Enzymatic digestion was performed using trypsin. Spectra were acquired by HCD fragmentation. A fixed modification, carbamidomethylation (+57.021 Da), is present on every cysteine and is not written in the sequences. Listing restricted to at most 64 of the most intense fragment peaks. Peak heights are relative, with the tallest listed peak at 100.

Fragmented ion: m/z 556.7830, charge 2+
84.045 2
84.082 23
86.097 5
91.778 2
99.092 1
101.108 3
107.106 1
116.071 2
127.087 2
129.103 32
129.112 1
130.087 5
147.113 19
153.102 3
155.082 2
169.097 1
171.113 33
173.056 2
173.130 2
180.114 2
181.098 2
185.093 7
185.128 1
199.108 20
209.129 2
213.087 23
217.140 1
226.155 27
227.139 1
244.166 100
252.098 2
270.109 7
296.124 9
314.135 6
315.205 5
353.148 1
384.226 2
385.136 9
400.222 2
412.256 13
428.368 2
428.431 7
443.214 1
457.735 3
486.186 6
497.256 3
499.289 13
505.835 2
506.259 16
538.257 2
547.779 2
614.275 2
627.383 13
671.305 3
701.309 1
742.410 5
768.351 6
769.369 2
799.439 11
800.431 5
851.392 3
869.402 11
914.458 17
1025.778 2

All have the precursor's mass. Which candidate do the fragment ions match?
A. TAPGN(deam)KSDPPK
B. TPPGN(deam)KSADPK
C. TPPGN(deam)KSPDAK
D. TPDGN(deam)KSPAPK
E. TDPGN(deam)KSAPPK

TPDGN(deam)KSPAPK (D).

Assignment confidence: 99%
Marked peaks:
K-NH3 immonium	84.08
K immonium	101.11
y1-H2O	129.10
y1-NH3	130.09
y1	147.11
int(PA)	169.10
a2	171.11
int(DG)	173.06
b2-H2O	181.10
int(SP)	185.09
b2	199.11
int(PD)	213.09
y2-H2O	226.16
y2-NH3	227.14
y2	244.17
int(PDG)	270.11
b3-H2O	296.12
b3	314.14
y3	315.21
b4-H2O	353.15
int(KSPA)	384.23
int(PDGN(deam))	385.14
y8 2+	400.22
y4	412.26
y9 2+	457.74
b5	486.19
y10-H2O 2+	497.26
y5	499.29
y10 2+	506.26
parent-H2O 2+	547.78
b6	614.28
y6	627.38
b7	701.31
y7	742.41
y8	799.44
b9-H2O	851.39
b9	869.40
y9	914.46